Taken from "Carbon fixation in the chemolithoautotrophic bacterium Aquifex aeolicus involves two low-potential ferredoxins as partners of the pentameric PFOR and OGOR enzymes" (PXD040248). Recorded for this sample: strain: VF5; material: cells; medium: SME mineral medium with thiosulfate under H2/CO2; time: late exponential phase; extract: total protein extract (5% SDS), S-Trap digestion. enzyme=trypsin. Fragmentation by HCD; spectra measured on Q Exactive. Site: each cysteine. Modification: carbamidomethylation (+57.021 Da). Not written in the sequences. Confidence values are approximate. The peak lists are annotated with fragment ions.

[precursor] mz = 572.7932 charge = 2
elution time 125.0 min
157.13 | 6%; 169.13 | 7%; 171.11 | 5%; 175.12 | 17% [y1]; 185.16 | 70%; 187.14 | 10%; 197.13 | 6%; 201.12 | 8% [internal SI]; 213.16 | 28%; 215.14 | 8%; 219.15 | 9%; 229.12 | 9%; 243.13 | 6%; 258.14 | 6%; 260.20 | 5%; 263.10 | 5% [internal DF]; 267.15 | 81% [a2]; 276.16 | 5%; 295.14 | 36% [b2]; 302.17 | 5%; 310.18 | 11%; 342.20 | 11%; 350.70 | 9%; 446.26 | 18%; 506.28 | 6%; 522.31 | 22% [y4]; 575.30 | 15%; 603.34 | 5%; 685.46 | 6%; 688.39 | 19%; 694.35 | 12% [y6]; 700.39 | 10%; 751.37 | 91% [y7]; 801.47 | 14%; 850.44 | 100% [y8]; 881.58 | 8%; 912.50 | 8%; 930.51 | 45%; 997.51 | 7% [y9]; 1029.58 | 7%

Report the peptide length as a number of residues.
Its length is 10 residues.

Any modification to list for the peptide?
No reportable modification.

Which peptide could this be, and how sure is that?
FFVGGDFSIR
Probability correct: 99%

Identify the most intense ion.
m/z 850.44 is due to y8, that is, the last 8 residues (VGGDFSIR), charge 1+.